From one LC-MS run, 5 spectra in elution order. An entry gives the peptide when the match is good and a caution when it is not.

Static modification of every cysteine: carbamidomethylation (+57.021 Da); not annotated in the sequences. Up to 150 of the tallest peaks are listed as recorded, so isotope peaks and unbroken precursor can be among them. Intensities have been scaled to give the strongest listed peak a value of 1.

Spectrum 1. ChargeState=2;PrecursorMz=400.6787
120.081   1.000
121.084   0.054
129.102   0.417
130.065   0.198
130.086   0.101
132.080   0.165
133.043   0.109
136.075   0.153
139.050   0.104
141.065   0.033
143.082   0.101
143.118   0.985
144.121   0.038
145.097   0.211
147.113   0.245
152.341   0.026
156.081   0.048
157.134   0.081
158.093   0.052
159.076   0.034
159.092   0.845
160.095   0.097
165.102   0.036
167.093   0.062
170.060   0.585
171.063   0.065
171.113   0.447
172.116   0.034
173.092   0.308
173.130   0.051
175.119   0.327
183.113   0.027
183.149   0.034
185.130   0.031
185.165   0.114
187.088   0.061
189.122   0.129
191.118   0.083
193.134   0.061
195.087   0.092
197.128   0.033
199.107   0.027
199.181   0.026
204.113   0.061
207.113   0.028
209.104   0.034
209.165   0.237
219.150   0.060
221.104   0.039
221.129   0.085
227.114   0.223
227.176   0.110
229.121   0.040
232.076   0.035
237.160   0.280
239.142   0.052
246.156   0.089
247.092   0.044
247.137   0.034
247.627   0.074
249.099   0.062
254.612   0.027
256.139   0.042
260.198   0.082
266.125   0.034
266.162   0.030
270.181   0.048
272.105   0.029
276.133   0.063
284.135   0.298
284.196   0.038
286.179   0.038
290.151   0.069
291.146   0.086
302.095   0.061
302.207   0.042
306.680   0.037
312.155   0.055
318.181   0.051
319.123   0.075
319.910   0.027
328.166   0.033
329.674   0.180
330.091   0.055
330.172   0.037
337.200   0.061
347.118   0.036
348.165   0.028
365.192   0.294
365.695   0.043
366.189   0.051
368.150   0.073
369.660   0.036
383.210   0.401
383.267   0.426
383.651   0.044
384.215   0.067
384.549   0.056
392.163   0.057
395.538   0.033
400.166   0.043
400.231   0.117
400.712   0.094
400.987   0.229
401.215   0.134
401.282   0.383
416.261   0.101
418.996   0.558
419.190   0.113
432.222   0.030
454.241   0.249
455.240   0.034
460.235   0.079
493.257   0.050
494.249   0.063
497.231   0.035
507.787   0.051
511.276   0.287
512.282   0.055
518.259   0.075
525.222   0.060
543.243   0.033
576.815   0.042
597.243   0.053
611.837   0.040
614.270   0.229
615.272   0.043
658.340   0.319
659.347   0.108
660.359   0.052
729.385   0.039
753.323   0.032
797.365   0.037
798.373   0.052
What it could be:
#1 WCAVGHA, probability 0.80
Measured neutral mass: 799.343 Da
Marked peaks: 133.043 (imm. C(cam)) | 159.092 (imm. W) | 160.095 (imm. W isotope) | 209.104 (y2-H2O) | 227.114 (y2) | 266.125 (y3-H2O) | 284.135 (y3) | 319.123 (a2) | 347.118 (b2) | 365.192 (y4-H2O) | 392.163 (parent-NH3^2) | 454.241 (y5) | 455.240 (y5 isotope) | 614.270 (y6) | 615.272 (y6 isotope)

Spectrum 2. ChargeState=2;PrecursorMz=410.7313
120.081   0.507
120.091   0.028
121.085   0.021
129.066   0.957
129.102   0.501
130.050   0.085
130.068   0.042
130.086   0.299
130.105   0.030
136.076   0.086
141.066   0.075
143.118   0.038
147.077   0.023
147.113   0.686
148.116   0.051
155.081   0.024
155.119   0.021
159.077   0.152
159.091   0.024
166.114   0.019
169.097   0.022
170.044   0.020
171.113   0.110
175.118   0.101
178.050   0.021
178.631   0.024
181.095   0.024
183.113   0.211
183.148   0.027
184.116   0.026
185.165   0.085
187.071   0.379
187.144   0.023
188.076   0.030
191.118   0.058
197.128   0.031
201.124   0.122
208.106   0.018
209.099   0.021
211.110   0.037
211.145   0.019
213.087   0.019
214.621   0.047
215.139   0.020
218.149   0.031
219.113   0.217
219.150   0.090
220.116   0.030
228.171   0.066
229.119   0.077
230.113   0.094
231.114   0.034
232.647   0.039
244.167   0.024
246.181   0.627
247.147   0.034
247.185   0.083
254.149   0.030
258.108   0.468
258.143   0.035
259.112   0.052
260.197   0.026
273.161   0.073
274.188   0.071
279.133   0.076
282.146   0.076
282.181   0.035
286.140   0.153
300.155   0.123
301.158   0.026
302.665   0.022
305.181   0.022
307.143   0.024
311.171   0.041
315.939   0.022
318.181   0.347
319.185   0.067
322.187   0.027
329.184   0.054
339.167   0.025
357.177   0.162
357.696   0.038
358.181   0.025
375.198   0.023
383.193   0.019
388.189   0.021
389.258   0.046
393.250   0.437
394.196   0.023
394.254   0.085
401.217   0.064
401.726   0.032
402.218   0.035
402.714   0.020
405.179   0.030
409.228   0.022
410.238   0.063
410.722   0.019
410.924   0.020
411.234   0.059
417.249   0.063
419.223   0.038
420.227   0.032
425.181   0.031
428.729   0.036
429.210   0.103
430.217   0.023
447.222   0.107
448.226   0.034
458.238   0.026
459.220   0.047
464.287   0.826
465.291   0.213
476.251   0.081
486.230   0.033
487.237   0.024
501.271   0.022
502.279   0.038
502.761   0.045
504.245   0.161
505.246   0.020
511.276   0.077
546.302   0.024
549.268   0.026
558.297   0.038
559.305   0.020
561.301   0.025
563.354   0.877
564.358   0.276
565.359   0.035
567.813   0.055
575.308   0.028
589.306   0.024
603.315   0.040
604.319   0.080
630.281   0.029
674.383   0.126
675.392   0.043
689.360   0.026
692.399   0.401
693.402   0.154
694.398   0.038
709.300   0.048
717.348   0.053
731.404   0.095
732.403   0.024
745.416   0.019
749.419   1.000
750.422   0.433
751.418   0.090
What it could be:
#1 AGEVAFVK, probability 0.99
Elemental formula: C38H61N9O11
Calculated mass: 819.4491 Da
Error: -1.2 ppm
Measured neutral mass: 819.448 Da
Order not fixed by the main ion series: none
Marked peaks: 120.081 (imm. F) | 121.085 (imm. F isotope) | 129.066 (b2) | 129.102 (y1-H2O) | 130.068 (b2 isotope) | 130.086 (y1-NH3) | 143.118 (internal VA-CO) | 147.113 (y1) | 148.116 (y1 isotope) | 159.077 (internal GE-CO) | 171.113 (internal VA) | 187.071 (internal GE) | 188.076 (internal GE isotope) | 191.118 (internal AF-CO) | 201.124 (internal EV-CO) | 211.110 (internal EV-H2O) | 219.113 (internal AF) | 220.116 (internal AF isotope) | 228.171 (y2-H2O) | 229.119 (internal EV) | 230.113 (a3) | 232.647 (y4^2) | 246.181 (y2) | 247.185 (y2 isotope) | 258.108 (b3) | 259.112 (b3 isotope) | 282.146 (internal EVA-H2O) | 282.181 (y5^2) | 286.140 (internal GEV) | 300.155 (internal EVA) | 301.158 (internal EVA isotope) | 318.181 (internal VAF) | 319.185 (internal VAF isotope) | 329.184 (a4) | 339.167 (b4-H2O) | 357.177 (b4) | 358.181 (b4 isotope) | 393.250 (y3) | 394.254 (y3 isotope) | 401.726 (parent-H2O^2) | 417.249 (internal VAFV) | 447.222 (internal EVAF) | 448.226 (internal EVAF isotope) | 464.287 (y4) | 465.291 (y4 isotope) | 563.354 (y5) | 564.358 (y5 isotope) | 565.359 (y5 2nd isotope) | 674.383 (y6-H2O) | 675.392 (y6-H2O isotope) | 692.399 (y6) | 693.402 (y6 isotope) | 731.404 (y7-H2O) | 732.403 (y7-H2O isotope) | 749.419 (y7) | 750.422 (y7 isotope) | 751.418 (y7 2nd isotope)

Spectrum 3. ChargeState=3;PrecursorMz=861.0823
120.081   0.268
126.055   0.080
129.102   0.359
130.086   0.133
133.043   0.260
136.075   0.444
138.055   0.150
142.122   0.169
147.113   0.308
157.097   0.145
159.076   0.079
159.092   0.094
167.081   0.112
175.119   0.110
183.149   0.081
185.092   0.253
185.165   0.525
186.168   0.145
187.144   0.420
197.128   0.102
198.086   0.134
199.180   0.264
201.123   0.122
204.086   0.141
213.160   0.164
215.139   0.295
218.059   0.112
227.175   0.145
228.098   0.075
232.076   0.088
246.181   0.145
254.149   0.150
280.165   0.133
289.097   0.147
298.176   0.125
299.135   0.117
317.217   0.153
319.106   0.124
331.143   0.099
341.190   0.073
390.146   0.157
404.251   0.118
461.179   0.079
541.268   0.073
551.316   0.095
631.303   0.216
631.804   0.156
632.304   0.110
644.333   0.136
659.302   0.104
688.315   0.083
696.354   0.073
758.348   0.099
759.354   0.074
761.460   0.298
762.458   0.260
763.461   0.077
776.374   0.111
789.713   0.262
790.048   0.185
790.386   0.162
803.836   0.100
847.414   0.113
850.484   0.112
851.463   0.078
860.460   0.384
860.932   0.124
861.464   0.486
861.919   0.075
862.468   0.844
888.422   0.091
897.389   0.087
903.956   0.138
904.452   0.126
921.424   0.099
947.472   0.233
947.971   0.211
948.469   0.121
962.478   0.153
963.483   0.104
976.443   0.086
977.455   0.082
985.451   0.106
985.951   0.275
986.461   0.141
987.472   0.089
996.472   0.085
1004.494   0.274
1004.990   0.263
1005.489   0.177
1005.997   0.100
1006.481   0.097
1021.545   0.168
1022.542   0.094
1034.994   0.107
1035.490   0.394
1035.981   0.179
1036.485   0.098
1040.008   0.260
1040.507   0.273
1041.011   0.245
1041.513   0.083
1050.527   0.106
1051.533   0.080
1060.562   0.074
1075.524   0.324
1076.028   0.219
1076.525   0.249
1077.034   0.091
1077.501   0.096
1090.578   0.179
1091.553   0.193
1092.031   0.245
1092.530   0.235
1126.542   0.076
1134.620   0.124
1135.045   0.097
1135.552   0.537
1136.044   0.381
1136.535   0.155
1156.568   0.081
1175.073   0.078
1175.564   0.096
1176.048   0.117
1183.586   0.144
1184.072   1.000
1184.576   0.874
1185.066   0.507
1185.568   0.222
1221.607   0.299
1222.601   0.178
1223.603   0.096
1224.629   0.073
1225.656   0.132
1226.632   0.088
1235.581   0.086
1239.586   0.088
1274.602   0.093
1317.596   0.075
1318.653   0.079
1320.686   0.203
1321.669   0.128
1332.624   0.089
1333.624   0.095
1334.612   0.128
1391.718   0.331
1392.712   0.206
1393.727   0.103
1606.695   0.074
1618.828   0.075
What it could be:
#1 ITGCAANSGMNIAVMKN(-nh3)GVNMFAVK, probability 0.35
#2 ITGCAANSGMNIAVMKNGVN(-nh3)MFAVK, probability 0.35
Localization is not certain.
Measured neutral mass: 2580.225 Da
Marked peaks under the best match: 120.081 (imm. F) | 129.102 (y1-H2O) | 130.086 (y1-NH3) | 133.043 (imm. C(cam)) | 147.113 (y1) | 187.144 (a2) | 197.128 (b2-H2O) | 215.139 (b2) | 246.181 (y2) | 254.149 (b3-H2O) | 289.097 (internal GCA) | 317.217 (y3) | 319.106 (internal TGC) | 390.146 (internal TGCA) | 688.315 (b7) | 696.354 (y13^2) | 903.956 (y17^2) | 904.452 (y17^2 isotope) | 947.472 (y18^2) | 947.971 (y18^2 isotope) | 948.469 (y18^2 2nd isotope) | 962.478 (y9) | 963.483 (y9 isotope) | 985.451 (b20-NH3^2) | 1004.494 (y19^2) | 1004.990 (y19^2 isotope) | 1005.489 (y19^2 2nd isotope) | 1005.997 (y19^2 3rd isotope) | 1040.008 (y20^2) | 1040.507 (y20^2 isotope) | 1041.011 (y20^2 2nd isotope) | 1041.513 (y20^2 3rd isotope) | 1075.524 (y21^2) | 1076.028 (y21^2 isotope) | 1076.525 (y21^2 2nd isotope) | 1077.034 (y21^2 3rd isotope) | 1090.578 (y10) | 1175.073 (y23-H2O^2) | 1175.564 (y23-H2O^2 isotope) | 1184.072 (y23^2) | 1184.576 (y23^2 isotope) | 1221.607 (y11) | 1222.601 (y11 isotope) | 1223.603 (y11 2nd isotope) | 1320.686 (y12) | 1391.718 (y13) | 1392.712 (y13 isotope) | 1393.727 (y13 2nd isotope) | 1618.828 (y15)

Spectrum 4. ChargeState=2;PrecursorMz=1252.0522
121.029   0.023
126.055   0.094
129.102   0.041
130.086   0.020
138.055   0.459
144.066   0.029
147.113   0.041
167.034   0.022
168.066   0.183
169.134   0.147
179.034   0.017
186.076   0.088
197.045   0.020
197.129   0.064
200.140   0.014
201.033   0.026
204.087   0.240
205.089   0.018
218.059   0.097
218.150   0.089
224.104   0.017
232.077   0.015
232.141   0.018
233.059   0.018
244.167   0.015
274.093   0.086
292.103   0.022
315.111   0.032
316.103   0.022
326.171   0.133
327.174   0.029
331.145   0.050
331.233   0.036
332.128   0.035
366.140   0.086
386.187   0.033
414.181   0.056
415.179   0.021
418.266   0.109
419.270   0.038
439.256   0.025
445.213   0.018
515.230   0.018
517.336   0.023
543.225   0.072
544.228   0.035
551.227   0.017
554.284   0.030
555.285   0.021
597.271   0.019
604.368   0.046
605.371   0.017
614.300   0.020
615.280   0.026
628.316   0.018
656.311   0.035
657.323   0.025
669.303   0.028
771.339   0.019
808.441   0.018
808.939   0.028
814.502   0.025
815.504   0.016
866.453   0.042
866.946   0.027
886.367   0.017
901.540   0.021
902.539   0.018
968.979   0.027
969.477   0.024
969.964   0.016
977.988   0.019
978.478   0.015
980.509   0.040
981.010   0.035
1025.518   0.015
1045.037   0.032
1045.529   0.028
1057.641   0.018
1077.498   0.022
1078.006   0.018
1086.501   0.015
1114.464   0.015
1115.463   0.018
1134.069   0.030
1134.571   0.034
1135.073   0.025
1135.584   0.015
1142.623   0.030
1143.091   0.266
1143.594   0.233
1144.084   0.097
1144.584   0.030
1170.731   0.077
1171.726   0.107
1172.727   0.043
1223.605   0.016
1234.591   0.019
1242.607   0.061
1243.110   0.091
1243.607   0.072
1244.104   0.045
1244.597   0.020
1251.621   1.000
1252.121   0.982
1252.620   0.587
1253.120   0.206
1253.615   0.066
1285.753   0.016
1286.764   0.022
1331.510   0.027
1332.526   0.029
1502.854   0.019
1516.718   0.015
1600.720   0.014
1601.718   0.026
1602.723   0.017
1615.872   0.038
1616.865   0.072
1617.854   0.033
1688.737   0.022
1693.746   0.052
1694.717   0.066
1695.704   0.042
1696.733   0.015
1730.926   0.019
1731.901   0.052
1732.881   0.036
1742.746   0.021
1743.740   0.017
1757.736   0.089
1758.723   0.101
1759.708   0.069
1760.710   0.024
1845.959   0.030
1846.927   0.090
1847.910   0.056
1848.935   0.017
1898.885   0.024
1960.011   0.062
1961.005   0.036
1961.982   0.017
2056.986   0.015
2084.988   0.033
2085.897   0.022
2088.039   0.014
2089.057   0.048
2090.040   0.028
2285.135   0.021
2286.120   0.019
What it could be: unknown
Measured neutral mass: 2502.090 Da

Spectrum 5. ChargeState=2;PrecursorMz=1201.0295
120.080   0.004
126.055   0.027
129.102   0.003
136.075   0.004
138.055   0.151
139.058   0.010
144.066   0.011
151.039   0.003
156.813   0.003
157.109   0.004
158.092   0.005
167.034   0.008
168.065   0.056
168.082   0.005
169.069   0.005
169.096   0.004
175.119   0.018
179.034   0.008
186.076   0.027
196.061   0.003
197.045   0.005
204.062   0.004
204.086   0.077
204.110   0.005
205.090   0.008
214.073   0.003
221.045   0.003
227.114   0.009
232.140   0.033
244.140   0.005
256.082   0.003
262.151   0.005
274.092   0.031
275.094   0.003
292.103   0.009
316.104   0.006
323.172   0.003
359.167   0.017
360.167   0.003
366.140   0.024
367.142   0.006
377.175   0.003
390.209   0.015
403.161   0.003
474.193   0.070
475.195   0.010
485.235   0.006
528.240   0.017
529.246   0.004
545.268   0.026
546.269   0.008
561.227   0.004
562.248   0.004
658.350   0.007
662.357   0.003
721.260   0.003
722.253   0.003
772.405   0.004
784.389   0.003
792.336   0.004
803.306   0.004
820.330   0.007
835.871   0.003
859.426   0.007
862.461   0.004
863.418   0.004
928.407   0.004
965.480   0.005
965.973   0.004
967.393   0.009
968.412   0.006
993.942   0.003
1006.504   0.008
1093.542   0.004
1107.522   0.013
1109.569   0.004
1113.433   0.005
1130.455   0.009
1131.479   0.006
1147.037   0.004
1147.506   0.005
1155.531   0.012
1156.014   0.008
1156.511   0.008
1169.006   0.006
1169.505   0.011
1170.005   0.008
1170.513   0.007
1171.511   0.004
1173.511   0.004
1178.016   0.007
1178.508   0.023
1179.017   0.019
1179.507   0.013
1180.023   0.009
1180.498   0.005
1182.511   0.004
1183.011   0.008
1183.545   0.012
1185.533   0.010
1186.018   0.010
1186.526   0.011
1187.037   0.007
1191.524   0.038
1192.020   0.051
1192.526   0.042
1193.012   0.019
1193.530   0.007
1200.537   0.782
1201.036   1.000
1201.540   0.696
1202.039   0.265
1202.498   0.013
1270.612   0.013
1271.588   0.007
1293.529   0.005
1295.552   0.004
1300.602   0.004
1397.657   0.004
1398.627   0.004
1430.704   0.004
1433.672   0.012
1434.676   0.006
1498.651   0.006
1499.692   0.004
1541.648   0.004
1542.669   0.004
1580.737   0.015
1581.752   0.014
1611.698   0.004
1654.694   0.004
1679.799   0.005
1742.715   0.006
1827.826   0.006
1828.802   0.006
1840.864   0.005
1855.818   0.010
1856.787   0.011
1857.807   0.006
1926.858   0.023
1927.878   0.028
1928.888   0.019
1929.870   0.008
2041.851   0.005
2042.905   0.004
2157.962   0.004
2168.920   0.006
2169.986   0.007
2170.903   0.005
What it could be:
#1 SRDDSCVFYYTFSNLPSEGR isolated at M+1, probability 0.99
Elemental formula: C104H150N28O36S
Calculated mass: 2399.0488 Da
Measured neutral mass: 2400.044 Da (M+1 peak)
Order not fixed by the main ion series: S1-R2, P16-E18
Marked peaks: 120.080 (imm. F) | 136.075 (imm. Y) | 157.109 (y1-H2O) | 158.092 (y1-NH3) | 175.119 (y1) | 227.114 (b2-NH3) | 232.140 (y2) | 244.140 (b2) | 359.167 (b3) | 360.167 (b3 isotope) | 474.193 (b4) | 475.195 (b4 isotope) | 528.240 (y5-NH3) | 529.246 (y5-NH3 isotope) | 545.268 (y5) | 546.269 (y5 isotope) | 561.227 (b5) | 658.350 (y6) | 721.260 (b6) | 772.405 (y7) | 792.336 (a7) | 803.306 (b7-NH3) | 820.330 (b7) | 859.426 (y8) | 928.407 (b15^2) | 967.393 (b8) | 968.412 (b16-NH3^2) | 1006.504 (y9) | 1113.433 (b9-NH3) | 1130.455 (b9) | 1191.524 (parent-H2O^2) | 1192.020 (parent-H2O^2 isotope) | 1192.526 (parent-H2O^2 2nd isotope) | 1200.537 (parent^2) | 1201.036 (parent^2 isotope) | 1201.540 (parent^2 2nd isotope) | 1202.039 (parent^2 3rd isotope) | 1270.612 (y11) | 1293.529 (b10) | 1433.672 (y12) | 1434.676 (y12 isotope) | 1541.648 (b12) | 1580.737 (y13) | 1581.752 (y13 isotope) | 1679.799 (y14) | 1742.715 (b14) | 1855.818 (b15) | 1926.858 (y16) | 2168.920 (b18)

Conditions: The sample comes from Dicentrarchus labrax. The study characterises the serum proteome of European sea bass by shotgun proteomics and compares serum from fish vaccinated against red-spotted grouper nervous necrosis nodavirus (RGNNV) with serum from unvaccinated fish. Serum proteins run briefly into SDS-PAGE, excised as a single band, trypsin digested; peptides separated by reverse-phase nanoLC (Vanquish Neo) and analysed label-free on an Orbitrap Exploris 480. Proteins were cut into peptides with trypsin. Mass spectrometer used: Orbitrap Exploris 480.